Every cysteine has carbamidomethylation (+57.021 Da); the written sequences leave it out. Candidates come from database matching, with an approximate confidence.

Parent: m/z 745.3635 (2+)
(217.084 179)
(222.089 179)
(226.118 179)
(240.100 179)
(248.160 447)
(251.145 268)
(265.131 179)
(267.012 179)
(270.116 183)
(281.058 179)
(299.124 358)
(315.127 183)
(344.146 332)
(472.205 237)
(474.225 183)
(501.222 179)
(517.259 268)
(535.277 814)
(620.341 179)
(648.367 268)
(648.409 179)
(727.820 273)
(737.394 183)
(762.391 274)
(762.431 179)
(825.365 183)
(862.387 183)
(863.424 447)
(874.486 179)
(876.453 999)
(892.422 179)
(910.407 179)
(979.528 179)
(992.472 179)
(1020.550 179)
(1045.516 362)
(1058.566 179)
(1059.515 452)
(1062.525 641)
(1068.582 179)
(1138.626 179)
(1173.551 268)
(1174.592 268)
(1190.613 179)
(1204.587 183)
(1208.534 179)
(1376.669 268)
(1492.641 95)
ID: LGEQWNNLTDATK
Match probability: 99%
Calculated mass: 1488.7209 Da
Cleavages seen: 8 of 12
Observed mass: 1488.712 Da
Fragment annotation: y2 +TK = 248.16, y5 +TDA = 535.28, y6 +L = 648.37, y7 +N = 762.39, y8 +N = 876.45, y9 +W = 1062.53, y10 +Q = 1190.61, y12 +GE = 1376.67, y5-H2O = 517.26, y9-NH3 = 1045.52, y10-NH3 = 1173.55, b7-NH3 = 825.37

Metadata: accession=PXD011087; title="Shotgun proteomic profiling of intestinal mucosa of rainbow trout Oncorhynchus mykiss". Sample species: Oncorhynchus mykiss. Experimental condition: material: posterior intestinal mucosa; treatment: Yersinia ruckeri biotype 1 (CSF007-82) bath exposure; time: 3 days post exposure; extract: FASP tryptic digest. Proteins were proteolysed with trypsin. The instrument used was TripleTOF 5600.